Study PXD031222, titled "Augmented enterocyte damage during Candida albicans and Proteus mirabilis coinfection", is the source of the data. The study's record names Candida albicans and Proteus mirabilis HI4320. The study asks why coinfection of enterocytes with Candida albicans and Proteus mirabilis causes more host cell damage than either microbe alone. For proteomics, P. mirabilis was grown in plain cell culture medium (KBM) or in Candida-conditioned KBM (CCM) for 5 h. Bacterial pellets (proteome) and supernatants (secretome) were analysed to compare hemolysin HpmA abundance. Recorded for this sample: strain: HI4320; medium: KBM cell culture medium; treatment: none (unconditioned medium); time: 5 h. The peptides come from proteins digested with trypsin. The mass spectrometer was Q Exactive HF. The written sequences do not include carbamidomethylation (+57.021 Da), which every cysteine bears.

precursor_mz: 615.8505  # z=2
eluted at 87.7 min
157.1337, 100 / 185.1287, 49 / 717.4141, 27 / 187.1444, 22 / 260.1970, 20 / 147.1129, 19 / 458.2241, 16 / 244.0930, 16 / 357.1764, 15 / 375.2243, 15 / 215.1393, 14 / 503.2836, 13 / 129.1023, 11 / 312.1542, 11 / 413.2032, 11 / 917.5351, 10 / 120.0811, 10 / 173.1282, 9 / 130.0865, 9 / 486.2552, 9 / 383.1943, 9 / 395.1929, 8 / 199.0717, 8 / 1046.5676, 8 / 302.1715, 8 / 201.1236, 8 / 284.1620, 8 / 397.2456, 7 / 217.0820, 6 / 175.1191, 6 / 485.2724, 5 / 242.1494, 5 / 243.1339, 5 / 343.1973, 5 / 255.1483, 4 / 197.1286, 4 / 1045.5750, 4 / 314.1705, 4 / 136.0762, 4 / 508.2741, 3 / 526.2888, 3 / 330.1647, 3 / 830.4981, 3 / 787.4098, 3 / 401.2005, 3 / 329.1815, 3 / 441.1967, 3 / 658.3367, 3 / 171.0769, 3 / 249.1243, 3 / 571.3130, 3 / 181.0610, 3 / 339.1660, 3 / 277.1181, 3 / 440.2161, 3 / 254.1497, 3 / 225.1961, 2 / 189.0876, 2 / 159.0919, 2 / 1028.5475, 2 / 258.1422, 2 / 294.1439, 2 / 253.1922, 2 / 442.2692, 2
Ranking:
1) ALESITLQDIK 0.99
PTMs: none | Error: -0.2 ppm | Intensity explained: 81% | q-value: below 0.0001 | Source protein: Protease 3 (ptrA, B4F2F8) | Taxon: Proteus mirabilis | Stretches of unproven order: A1-L2, T6-L7
Fragment assignments:
129.1023 → y1-H2O
130.0865 → y1-NH3
147.1129 → y1
157.1337 → a2
173.1282 → internal-SI-CO
185.1287 → b2
187.1444 → internal-IT-CO
189.0876 → internal-ES-CO
197.1286 → internal-IT-H2O
199.0717 → internal-ES-H2O
201.1236 → internal-SI
215.1393 → internal-IT
217.0820 → internal-ES
242.1494 → internal-LQ
243.1339 → internal-LE
244.0930 → internal-QD
260.1970 → y2
284.1620 → internal-SIT-H2O
302.1715 → internal-SIT
312.1542 → internal-LES-H2O
314.1705 → b3
330.1647 → internal-LES
343.1973 → internal-TLQ
357.1764 → internal-LQD
375.2243 → y3
383.1943 → b4-H2O
401.2005 → b4
458.2241 → internal-TLQD
485.2724 → y4-H2O
486.2552 → y4-NH3
503.2836 → y4
717.4141 → y6
830.4981 → y7
917.5351 → y8
1046.5676 → y9